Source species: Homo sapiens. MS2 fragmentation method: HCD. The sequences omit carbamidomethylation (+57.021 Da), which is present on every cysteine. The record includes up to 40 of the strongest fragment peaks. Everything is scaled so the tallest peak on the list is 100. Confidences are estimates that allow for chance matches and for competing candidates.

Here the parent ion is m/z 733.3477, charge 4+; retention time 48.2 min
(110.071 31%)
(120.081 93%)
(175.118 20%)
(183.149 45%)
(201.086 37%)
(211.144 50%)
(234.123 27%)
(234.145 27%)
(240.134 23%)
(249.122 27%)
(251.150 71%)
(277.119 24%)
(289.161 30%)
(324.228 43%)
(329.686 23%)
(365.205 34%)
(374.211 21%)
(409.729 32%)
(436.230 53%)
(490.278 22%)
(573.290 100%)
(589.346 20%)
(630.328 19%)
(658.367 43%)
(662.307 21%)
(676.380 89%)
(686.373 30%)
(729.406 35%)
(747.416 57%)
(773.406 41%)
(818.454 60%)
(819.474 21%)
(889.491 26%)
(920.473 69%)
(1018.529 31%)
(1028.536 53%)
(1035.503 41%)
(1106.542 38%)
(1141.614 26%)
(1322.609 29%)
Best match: LHPAAVSAAAEFENAESEADFSIHFNR, almost certain, 99%
Modified residues: none
Molecular formula: C129H188N36O43
Calculated mass: 2929.3631 Da
Precursor error: -0.5 ppm
Observed mass: 2929.362 Da
Residues the ladder does not order: L1-H2, P3-A5, F12-E16, S17-E18
Fragment ions: 175.118 is y1 | 289.161 is y2 | 436.230 is y3 | 573.290 is y4 | 686.373 is y5 | 773.406 is y6 | 920.473 is y7 | 1035.503 is y8 | 1106.542 is y9 | 1322.609 is y11 | 251.150 is b2 | 490.278 is b5 | 589.346 is b6 | 676.380 is b7 | 747.416 is b8 | 374.211 is b8^2+ | 818.454 is b9 | 409.729 is b9^2+ | 889.491 is b10 | 1018.529 is b11 | 658.367 is b7-H2O | 329.686 is b7-H2O^2+ | 729.406 is b8-H2O | 365.205 is b8-H2O^2+ | 201.086 is int. AE | 240.134 is int. PAA | 249.122 is int. EF-CO | 277.119 is int. EF | 110.071 is immonium H | 120.081 is immonium F